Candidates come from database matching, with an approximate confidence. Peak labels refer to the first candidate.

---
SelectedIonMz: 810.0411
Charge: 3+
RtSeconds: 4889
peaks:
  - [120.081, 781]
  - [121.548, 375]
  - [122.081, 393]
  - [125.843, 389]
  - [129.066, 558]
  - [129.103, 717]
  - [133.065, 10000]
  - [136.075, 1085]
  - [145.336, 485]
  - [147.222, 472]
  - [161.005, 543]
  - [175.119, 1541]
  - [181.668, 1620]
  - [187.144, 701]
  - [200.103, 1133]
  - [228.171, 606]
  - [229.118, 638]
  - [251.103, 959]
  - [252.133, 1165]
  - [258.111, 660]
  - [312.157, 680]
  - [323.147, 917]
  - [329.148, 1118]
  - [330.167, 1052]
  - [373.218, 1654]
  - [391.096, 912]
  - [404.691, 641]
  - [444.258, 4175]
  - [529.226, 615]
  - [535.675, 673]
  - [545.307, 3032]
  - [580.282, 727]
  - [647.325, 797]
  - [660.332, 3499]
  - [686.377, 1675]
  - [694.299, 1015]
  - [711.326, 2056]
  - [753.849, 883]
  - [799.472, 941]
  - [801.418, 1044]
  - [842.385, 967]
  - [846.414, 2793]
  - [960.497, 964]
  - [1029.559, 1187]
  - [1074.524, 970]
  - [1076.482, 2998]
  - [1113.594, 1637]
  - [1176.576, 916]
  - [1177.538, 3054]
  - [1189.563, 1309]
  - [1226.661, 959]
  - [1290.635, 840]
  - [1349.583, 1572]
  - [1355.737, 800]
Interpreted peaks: 175.119 y1 +R; 444.258 y4 +PAT; 545.307 y5 +T; 660.332 y6 +D; 846.414 y7 +W; 1074.524 y9 +DL; 1349.583 y11 +C(cam)D; 323.147 b3 +QGH; 711.326 b7; 404.691 b8²⁺ +P; 647.325 b7-CH4SO; 694.299 b7-NH3; 391.096 internal-C(cam)DD
Candidate sequences: {"QGHLGAM(ox)PATVC(cam)DDLWDTPATR": 0.99}
PTMs: oxidation on M7 and carbamidomethylation on C12 | Formula: C102H158N30O35S2 | Precursor mass error: +2.8 ppm | Bonds covered: 10 of 21 | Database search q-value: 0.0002 | Protein: Possible lipid carrier protein or keto acyl-CoA thiolase (Rv0914c, I6XWJ8) | Position in protein: 67-88 | Measured neutral mass: 2427.101 Da

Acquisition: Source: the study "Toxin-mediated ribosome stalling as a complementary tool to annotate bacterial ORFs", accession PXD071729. This sample is of Mycobacterium tuberculosis H37Rv origin. Digestion of the proteins employed trypsin. Mass spectrometer: Orbitrap Eclipse.